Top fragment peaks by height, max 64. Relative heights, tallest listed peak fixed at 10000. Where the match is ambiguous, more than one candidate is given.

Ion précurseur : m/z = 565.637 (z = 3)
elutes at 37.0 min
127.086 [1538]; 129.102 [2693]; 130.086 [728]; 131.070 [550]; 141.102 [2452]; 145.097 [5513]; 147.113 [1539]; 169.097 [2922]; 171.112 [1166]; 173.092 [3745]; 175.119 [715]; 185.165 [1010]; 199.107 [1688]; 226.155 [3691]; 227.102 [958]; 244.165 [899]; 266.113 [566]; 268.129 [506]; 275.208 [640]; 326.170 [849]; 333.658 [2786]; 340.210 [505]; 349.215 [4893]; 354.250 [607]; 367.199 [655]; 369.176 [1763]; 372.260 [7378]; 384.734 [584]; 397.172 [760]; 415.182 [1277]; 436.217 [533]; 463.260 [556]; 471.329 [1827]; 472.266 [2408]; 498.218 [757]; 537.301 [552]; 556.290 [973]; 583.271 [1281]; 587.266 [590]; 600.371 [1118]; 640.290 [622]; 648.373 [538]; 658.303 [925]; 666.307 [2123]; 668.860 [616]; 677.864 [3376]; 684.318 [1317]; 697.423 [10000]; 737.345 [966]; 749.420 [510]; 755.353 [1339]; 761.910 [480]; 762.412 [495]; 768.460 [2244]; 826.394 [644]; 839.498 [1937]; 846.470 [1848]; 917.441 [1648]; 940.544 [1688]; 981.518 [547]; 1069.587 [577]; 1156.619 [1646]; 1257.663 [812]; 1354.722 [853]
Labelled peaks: 147.113: y1; 275.208: y2; 372.260: y3; 471.329: y4; 600.371: y5; 697.423: y6; 349.215: y6++; 768.460: y7; 384.734: y7++; 839.498: y8; 940.544: y9; 1069.587: y10; 1156.619: y11; 1257.663: y12; 1354.722: y13; 677.864: y13++; 761.910: y15++; 173.092: b2; 755.353: b8; 129.102: y1-H2O; 130.086: y1-NH3; 354.250: y3-H2O; 340.210: y6-H2O++; 668.860: y13-H2O++; 737.345: b8-H2O; 145.097: a2; 141.102: internal-PA-CO; 169.097: internal-PA; 171.112: internal-TP-CO; 199.107: internal-TP; 226.155: internal-PK; 227.102: internal-PE; 326.170: internal-PEV; 367.199: internal-TPAP; 369.176: internal-AAPE; 415.182: internal-PTSE; 583.271: internal-PAPTSE; 587.266: internal-PTSETA; 762.412: y15++ isotope
ID: ATPAPTSETAAPEVPKK
Confidence: 99%
Not ruled out: none found
Mods: none | Elemental formula: C74H123N19O26 | Cleavages seen: 14 of 16 | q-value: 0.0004 | Organism: Marchantia polymorpha | Specificity: one end was not made by the enzyme | Residues whose order the peaks leave open: A1-T2, P3-A4

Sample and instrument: Sample: Marchantia polymorpha. Peptides were generated by digestion with trypsin. Instrument and fragmentation method: Orbitrap Exploris 480, HCD.